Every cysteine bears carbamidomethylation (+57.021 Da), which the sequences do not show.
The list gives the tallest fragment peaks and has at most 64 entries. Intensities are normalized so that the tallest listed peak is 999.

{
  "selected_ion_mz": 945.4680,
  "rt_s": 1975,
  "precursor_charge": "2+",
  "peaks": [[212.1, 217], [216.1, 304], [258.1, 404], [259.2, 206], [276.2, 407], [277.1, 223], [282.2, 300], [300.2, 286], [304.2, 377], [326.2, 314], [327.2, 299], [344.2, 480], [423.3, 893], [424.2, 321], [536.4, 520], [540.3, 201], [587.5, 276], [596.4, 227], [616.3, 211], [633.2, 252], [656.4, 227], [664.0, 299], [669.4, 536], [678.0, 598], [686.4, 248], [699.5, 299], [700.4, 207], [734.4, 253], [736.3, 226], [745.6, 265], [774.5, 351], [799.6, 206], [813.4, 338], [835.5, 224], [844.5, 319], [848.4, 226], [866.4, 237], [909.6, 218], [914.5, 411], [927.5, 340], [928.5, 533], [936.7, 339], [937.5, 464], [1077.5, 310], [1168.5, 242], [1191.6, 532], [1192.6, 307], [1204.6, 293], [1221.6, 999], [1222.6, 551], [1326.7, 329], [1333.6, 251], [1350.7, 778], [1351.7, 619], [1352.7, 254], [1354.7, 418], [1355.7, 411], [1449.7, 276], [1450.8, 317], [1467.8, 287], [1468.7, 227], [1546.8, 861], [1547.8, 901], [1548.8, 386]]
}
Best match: KTNPVEGSYTNYLFEK
Probability correct: 0.99
Molecular formula: C86H128N20O28
Calculated mass: 1888.9207 Da
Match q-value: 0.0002
Measured neutral mass: 1888.921 Da
Peak labels:
212.1: b2-18
276.2: y2
326.2: b3-18
344.2: b3
423.3: y3
424.2: y3 isotope
536.4: y4
540.3: b5
596.4: b11^2+
669.4: b6
678.0: b12^2+
699.5: y5
734.4: b13^2+
813.4: y6 or b8
914.5: y7
936.7: p-18^2+
937.5: p-17^2+
1077.5: y8
1191.6: b11
1192.6: b11 isotope
1204.6: y10-17
1221.6: y10
1222.6: y10 isotope
1333.6: y11-17
1350.7: y11
1351.7: y11 isotope
1354.7: b12
1355.7: b12 isotope
1449.7: y12
1467.8: b13
1468.7: b13 isotope
1546.8: y13
1547.8: y13 isotope

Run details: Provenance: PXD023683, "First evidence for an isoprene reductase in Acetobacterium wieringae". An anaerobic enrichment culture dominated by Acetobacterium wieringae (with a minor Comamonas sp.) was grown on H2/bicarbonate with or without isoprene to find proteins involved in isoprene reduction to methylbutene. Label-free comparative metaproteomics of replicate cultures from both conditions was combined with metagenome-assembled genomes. Sample conditions: organism: enrichment culture (Acetobacterium wieringae and Comamonas sp.); material: cells; medium: H2/bicarbonate minimal medium; treatment: isoprene; time: 10 days. The digest was prepared with trypsin. Fragmentation: HCD; instrument: Orbitrap Fusion Lumos. Expect fragment mass errors of up to 0.5 m/z.